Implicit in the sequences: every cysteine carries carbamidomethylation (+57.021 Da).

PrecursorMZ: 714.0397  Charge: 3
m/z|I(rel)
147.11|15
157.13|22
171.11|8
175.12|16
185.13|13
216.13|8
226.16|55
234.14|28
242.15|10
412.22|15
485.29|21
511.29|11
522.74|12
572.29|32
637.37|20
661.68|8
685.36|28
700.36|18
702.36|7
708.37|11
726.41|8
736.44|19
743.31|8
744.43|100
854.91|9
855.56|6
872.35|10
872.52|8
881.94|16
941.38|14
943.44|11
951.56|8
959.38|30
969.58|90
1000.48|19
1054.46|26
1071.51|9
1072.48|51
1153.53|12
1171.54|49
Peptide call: GTGFDHQESIVPKPTNVVSK, 0.99
Mods: none; Chemical formula: C94H150N26O31; Calculated monoisotopic mass: 2139.0960 Da; Precursor mass error: +0.6 ppm; Bond coverage: 10 of 19; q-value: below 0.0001; From protein: Signal peptidase I (FRAAL5788, Q0RDP6); Position in protein: 200-219; Taxon: Frankia alni
Peak annotations: 147.11 [y_1], 234.14 [y_2], 744.43 [y_7], 872.52 [y_8], 969.58 [y_9], 485.29 [y_9^2], 743.31 [b_7], 872.35 [b_8], 959.38 [b_9], 1072.48 [b_10], 1171.54 [b_11], 854.91 [b_16^2], 216.13 [y_2-18], 726.41 [y_7-18], 951.56 [y_9-18], 941.38 [b_9-18], 1054.46 [b_10-18], 1153.53 [b_11-18], 708.37 [parent-17^3], 226.16 [int. PK], 412.22 [int. PTNV], 511.29 [int. PTNVV], 637.37 [int. PKPTNV]

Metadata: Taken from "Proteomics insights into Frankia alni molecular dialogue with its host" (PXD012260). The specimen is from Frankia alni ACN14a. Peptides were produced with trypsin as the protease. The mass spectrometer used for acquisition was Q Exactive.